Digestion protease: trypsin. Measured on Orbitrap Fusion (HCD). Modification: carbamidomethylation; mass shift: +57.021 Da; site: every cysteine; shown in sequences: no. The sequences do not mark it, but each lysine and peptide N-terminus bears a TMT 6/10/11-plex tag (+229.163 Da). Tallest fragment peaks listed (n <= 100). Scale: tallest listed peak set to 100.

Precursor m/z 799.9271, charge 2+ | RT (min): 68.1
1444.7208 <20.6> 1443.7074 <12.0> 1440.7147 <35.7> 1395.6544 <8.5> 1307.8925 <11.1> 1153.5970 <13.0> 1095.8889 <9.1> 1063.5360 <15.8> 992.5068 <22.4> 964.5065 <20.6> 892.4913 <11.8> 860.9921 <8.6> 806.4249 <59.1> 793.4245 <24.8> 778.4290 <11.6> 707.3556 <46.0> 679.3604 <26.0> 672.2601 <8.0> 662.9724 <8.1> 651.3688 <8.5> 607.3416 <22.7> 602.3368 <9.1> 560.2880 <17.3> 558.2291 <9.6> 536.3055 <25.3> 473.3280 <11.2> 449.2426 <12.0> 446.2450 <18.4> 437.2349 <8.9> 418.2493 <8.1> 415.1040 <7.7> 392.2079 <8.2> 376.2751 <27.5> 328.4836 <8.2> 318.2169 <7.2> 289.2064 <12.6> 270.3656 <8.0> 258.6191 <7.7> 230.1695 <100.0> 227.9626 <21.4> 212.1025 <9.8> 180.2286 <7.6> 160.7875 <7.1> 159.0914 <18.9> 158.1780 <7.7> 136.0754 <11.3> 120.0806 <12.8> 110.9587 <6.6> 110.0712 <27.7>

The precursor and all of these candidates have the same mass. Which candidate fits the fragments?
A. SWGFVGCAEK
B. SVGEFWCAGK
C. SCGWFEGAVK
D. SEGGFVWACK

Option D.

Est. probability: 99%
Explained peaks:
376.2751,y1
536.3055,y2
607.3416,y3
793.4245,y4
892.4913,y5
1153.5970,y8
446.2450,b2
560.2880,b4
707.3556,b5
806.4249,b6
992.5068,b7
1063.5360,b8
289.2064,a1
418.2493,a2
679.3604,a5
778.4290,a6
964.5065,a7
120.0806,imm F
159.0914,imm W
230.1695,cleaved tag